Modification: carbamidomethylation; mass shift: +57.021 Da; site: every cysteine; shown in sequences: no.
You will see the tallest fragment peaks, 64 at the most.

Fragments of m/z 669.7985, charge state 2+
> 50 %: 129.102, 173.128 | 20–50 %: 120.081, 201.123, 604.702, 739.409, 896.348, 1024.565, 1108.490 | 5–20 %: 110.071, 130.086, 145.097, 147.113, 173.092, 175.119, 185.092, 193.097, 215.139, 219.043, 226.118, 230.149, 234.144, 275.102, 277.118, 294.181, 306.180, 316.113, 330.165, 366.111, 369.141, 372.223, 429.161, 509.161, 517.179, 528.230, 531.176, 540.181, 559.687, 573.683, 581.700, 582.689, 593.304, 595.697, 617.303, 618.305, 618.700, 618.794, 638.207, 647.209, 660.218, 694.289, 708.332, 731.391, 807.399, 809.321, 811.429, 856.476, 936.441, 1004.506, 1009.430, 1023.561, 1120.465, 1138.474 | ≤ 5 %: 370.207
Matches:
1. SLELSDDDTESK: 0.99
Chemical formula: C53H87N13O27
Calculated monoisotopic mass: 1337.5834 Da
Bonds covered: 7 of 11
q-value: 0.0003
Measured neutral mass: 1337.582 Da
Peptide ends: one end was not made by the enzyme
Order not fixed by the main ion series: S1-L2, D7-E10
Peak assignments: 129.102 -> y1-H2O | 173.128 -> a2 | 201.123 -> b2 | 896.348 -> y8 | 1009.430 -> y9 | 330.165 -> b3 | 1138.474 -> y10 | 147.113 -> y1 | 809.321 -> y7 | 234.144 -> y2 | 130.086 -> y1-NH3 | 1120.465 -> y10-H2O | 694.289 -> y6

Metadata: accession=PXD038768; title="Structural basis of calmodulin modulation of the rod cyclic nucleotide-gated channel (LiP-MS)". The specimen is from Bos taurus. Peptides were produced with trypsin as the protease. Spectra were recorded on Orbitrap Exploris 480 using HCD fragmentation.